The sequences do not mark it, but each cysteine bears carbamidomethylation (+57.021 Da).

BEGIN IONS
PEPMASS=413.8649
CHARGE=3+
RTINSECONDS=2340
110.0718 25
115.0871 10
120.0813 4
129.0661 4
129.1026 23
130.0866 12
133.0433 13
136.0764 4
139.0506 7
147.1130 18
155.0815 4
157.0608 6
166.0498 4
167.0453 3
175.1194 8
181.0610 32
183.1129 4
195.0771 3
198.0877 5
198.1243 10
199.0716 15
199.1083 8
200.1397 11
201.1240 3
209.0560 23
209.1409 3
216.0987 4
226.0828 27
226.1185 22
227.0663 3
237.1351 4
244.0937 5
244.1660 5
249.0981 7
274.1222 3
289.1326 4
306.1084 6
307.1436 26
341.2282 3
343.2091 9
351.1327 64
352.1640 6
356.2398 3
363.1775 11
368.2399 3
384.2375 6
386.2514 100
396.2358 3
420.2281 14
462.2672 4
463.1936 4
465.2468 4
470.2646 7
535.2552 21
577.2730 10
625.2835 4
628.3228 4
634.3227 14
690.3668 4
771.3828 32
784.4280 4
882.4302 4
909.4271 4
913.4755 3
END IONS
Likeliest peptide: ENPQHVDICK
Conf.: firm, 99%
Mods: only the fixed ones
Formula: C51H82N16O18S
Calculated monoisotopic mass: 1238.5714 Da
Error: +1.2 ppm
Explained intensity: 38%
Bonds covered: 7 of 9
Taxon: Homo sapiens
Order not shown by the fragments: E1-N2, P3-Q4
Peaks accounted for:
110.0718  immonium H
129.1026  y1-H2O
130.0866  y1-NH3
133.0433  immonium C(cam)
147.1130  y1
216.0987  a2
226.0828  b2-H2O
227.0663  b2-NH3
244.0937  b2
289.1326  y2-H2O
307.1436  y2
352.1640  HVD internal
363.1775  PQH internal
420.2281  y3
465.2468  HVDI internal
535.2552  y4
577.2730  PQHVD internal
634.3227  y5
771.3828  y6

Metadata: Material from Homo sapiens was analysed. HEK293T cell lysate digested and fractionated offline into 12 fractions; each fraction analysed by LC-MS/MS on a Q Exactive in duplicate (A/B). Sample conditions: strain: HEK293T; material: cells; method: Q Exactive, data-dependent MS/MS. enzyme=trypsin. The experiment used HCD for fragmentation.